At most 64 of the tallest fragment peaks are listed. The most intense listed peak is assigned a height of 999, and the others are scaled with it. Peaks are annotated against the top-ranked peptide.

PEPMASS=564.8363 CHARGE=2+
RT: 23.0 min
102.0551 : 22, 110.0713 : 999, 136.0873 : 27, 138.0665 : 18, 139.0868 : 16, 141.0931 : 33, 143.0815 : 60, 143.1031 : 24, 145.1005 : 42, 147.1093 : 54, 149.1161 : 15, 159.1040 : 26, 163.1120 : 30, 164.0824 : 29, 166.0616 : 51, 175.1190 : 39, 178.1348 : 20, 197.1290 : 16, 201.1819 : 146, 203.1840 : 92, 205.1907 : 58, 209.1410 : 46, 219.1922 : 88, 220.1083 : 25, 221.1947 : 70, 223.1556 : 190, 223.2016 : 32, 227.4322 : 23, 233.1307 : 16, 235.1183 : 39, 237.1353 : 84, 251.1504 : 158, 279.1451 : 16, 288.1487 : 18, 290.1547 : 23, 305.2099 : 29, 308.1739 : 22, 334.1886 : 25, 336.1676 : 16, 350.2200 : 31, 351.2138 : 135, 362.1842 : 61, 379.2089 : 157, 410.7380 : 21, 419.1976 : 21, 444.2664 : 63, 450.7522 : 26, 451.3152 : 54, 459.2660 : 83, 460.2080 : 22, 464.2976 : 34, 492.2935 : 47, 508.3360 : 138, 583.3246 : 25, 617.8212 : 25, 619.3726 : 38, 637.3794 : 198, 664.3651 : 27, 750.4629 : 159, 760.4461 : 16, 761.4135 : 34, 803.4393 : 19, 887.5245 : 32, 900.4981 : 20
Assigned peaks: immonium E at 102.0551, immonium H at 110.0713, b(2) at 143.0815, int VH-CO at 209.1410, int HL-CO at 223.1556, int VH at 237.1353, int HL at 251.1504, cleaved tag at 305.2099, int AVH at 308.1739, int VHL at 350.2200, a(4) at 351.2138, b(4) at 379.2089, y(5)^2+ at 444.2664, y(1) at 451.3152, a(5) at 464.2976, b(5) at 492.2935, y(2) at 508.3360, y(3)-H2O at 619.3726, y(3) at 637.3794, y(4) at 750.4629, y(5) at 887.5245
Candidates, best first:
#1 AAVHLEGK[iTRAQ8plex] (very strong, 99%)
Modified residues: an iTRAQ 8-plex tag on K8; Molecular formula: C43[13C]7H85N14[15N]O14; Calculated mass: 1127.6606 Da; Bond coverage: 6 of 7; Observed mass: 1127.658 Da

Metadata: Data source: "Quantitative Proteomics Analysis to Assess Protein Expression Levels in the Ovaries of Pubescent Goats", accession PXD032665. The sample was obtained from Capra hircus. The digestion used trypsin. The data come from Q Exactive HF.